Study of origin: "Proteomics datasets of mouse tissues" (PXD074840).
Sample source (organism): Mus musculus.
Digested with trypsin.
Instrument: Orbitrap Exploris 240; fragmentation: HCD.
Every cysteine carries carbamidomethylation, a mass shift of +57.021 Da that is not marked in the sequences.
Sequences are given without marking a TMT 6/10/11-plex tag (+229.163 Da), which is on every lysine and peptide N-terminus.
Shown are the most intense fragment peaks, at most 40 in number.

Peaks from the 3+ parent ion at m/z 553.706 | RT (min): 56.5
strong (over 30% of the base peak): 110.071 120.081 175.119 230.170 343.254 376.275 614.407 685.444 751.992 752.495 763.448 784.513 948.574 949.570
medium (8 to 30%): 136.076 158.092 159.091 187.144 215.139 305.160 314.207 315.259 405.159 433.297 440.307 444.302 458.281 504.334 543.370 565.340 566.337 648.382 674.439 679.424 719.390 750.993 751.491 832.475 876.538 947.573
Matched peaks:
230.170	whole tag
376.275	y1
Top hit: KIVELLEK - 30% / ELLEIVKK - 25% / LKRWIQK - 5%
Neutral mass: 1658.096 Da